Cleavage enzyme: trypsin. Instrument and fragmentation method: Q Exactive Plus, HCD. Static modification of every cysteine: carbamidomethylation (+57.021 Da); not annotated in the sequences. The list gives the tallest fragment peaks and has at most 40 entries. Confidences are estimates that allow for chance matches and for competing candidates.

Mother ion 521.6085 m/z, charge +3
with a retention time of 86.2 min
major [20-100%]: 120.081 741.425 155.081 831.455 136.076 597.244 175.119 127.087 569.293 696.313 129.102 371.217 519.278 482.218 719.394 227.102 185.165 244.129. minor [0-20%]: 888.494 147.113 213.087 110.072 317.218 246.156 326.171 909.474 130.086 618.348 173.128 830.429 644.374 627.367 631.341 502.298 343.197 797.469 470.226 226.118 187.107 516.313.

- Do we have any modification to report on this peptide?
  No, nothing to report.

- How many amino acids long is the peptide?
  14 residues long.

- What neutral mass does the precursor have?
  First m/z − 1.00728, then × 3: 1561.804 Da.

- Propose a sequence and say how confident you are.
  KDPEVFQTVSDGLK (prob. 0.99)

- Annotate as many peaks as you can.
  120.081: imm. F
569.293: b_5
129.102: y_1-H2O
519.278: y_5
719.394: y_7
227.102: b_2-NH3
244.129: b_2
147.113: y_1
317.218: y_3
326.171: int. PEV
130.086: y_1-NH3
618.348: y_6
830.429: y_8-NH3
470.226: b_4
226.118: b_2-H2O
Probable co-eluting peptide: GPFPQELVR [z=2] - b_2 155.081, y_1 175.119, y_4 516.313, y_5 644.374, y_6 741.425, y_7 888.494